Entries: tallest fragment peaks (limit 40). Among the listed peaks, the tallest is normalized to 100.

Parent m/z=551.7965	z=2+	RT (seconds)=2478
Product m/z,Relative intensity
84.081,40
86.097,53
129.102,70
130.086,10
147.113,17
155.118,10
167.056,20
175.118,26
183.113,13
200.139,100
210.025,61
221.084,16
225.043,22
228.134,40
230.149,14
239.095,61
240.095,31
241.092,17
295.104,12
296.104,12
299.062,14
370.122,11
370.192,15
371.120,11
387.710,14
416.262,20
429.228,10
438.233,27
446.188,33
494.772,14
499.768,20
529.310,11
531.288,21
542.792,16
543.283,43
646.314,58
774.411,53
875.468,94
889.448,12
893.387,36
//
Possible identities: {"NLTKDDLQR": 0.99}
Mods: none
Elemental formula: C45H79N15O17
Calculated monoisotopic mass: 1101.5778 Da
Precursor mass error: +0.6 ppm
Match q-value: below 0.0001
Protein: Eukaryotic translation initiation factor 3 subunit A (eIF3a, Q9VN25)
Taxon: Drosophila melanogaster
Labelled peaks: 84.08 [imm(K-NH3)], 86.10 [imm(L/I)], 175.12 [y1], 200.14 [a2], 228.13 [b2], 230.15 [internal TK], 387.71 [y6(2+)], 416.26 [y3], 429.23 [y7-H2O(2+)], 438.23 [y7(2+)], 494.77 [y8(2+)], 531.29 [y4], 542.79 [parent-H2O(2+)], 543.28 [parent-NH3(2+)], 646.31 [y5], 774.41 [y6], 875.47 [y7]

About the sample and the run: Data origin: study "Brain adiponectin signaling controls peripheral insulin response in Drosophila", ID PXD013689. Source organism: Drosophila melanogaster. Anti-Myc µMACS immunoprecipitation from whole larval lysate, SDS elution, trypsin digestion, nanoLC-MS/MS on EASY-nLC 1000 with Q Exactive Plus; Mascot/Proline identification, spectral-count quantification with an edgeR negative-binomial test. Protein cleavage by trypsin.